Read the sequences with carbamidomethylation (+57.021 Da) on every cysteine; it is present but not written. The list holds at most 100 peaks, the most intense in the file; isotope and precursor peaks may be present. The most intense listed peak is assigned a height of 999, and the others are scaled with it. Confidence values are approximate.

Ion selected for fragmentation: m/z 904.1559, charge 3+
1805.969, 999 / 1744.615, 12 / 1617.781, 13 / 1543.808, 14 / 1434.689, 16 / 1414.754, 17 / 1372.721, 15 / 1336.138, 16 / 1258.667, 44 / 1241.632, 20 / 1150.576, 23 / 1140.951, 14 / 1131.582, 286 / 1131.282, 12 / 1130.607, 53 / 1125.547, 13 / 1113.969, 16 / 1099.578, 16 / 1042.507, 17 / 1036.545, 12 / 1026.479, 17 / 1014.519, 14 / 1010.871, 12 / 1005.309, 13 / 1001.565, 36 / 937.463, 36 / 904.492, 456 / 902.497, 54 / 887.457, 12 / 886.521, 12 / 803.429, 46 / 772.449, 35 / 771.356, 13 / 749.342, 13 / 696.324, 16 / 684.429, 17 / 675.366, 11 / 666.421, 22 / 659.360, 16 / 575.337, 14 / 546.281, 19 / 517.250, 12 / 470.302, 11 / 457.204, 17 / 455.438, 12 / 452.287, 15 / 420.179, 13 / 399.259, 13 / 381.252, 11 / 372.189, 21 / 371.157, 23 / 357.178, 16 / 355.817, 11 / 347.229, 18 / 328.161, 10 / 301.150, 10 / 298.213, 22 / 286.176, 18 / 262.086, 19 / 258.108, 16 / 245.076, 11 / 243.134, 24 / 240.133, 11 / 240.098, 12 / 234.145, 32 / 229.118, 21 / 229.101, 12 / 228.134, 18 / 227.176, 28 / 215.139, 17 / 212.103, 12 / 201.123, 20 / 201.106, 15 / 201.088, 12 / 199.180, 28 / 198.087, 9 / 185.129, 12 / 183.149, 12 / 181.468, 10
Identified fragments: 234.145 = y2 +SK, 347.229 = y3 +I, 575.337 = y5 +LD, 803.429 = y7 +NN, 902.497 = y8 +V, 1001.565 = y9 +V, 1130.607 = y10 +E, 1258.667 = y11 +Q, 1414.754 = y13 +GV, 1543.808 = y14 +E, 1150.576 = y22++, 227.176 = b2 +LL, 298.213 = b3 +A, 684.429 = b7, 1241.632 = y11-NH3, 666.421 = b7-H2O, 199.180 = a2
Suggested sequence: LLALTATPASDLEGVQEVVNNLDISK
P(correct): 99%
Modifications: none; Molecular formula: C118H200N30O42; Bond coverage: 14 of 25; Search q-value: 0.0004; Observed mass: 2709.446 Da; Residues whose order the peaks leave open: T5-T7, P8-L12, G14-V15, L22-D23, S25-K26

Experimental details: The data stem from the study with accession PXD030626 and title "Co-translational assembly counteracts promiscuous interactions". The sample material stems from Saccharomyces cerevisiae. Recorded for this sample: material: affinity pull-down eluate. The proteins underwent trypsin digestion. The measurements were made on Orbitrap Fusion Lumos. Processing: isotope clusters collapsed and converted to charge 1; other peaks left as measured.